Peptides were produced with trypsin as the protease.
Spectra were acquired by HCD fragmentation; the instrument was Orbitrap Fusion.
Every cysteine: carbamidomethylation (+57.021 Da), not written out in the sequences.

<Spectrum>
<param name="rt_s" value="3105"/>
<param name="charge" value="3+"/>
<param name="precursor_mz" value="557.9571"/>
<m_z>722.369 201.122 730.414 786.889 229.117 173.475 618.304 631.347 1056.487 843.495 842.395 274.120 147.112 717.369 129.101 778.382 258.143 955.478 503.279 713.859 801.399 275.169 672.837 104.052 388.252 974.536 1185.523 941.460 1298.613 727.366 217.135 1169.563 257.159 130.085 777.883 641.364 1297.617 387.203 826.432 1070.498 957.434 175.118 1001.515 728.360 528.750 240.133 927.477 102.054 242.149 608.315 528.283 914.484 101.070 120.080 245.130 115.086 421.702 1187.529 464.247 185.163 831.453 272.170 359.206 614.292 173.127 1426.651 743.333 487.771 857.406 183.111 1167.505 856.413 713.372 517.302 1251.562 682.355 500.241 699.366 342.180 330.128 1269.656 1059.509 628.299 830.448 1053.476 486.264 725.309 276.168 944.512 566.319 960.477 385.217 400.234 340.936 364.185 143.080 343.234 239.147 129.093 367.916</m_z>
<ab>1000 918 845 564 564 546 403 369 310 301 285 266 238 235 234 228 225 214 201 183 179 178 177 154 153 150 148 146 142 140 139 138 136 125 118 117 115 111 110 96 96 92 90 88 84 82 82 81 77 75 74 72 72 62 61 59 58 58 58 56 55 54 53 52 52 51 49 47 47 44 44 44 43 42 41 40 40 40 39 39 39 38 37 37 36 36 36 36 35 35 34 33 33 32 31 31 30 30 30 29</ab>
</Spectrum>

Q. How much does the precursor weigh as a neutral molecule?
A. 1670.849 Da, i.e. (m/z − 1.00728) × 3.

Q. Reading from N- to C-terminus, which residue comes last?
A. Lysine (K).

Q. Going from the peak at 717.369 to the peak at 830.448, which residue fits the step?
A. The gap equals 113.079 and corresponds to leucine or isoleucine (L/I), which has a residue mass of 113.084.

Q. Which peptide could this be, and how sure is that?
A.
  VEVERDNLVDDLQK: high

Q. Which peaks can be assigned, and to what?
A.
101.070 → imm. Q
102.054 → imm. E
129.101 → y(1)-H2O
130.085 → y(1)-NH3
147.112 → y(1)
201.122 → a(2)
229.117 → b(2)
242.149 → int LQ
257.159 → y(2)-H2O
258.143 → y(2)-NH3
275.169 → y(2)
330.128 → int VDD
385.217 → int VER
388.252 → y(3)
421.702 → b(7)++
500.241 → int VERD
503.279 → y(4)
608.315 → y(10)++
618.304 → y(5)
672.837 → y(11)++
699.366 → y(6)-H2O
713.372 → y(12)-H2O++
713.859 → y(12)-NH3++
717.369 → y(6)
722.369 → y(12)++
777.883 → y(13)-H2O++
778.382 → y(13)-NH3++
786.889 → y(13)++
830.448 → y(7)
842.395 → b(7)
927.477 → y(8)-NH3
955.478 → b(8)
1169.563 → b(10)